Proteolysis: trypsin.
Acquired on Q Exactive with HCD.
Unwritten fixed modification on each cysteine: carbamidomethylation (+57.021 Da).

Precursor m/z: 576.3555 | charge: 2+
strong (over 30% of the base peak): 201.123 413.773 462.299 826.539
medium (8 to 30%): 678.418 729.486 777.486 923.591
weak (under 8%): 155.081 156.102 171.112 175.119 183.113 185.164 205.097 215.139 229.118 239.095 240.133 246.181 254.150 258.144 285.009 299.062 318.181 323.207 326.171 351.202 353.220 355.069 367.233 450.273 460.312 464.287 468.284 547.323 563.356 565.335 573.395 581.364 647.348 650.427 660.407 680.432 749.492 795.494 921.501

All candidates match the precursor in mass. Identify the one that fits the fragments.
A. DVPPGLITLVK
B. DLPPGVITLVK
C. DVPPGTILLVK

B; DLPPGVITLVK. b and y ion matches: 3 for A, 10 for B and 1 for C.

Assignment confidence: 99%
Labelled peaks: 155.081 = int PG, 201.123 = a_2+, 215.139 = int IT, 229.118 = b_2+, 246.181 = y_2+, 254.150 = int PGV, 326.171 = b_3+, 351.202 = int PPGV, 367.233 = int PGVI, 413.773 = y_8++, 460.312 = y_4+, 462.299 = y_9++, 464.287 = int PPGVI, 468.284 = int PGVIT, 565.335 = int PPGVIT, 573.395 = y_5+, 581.364 = int PGVITL, 729.486 = y_7+, 826.539 = y_8+, 923.591 = y_9+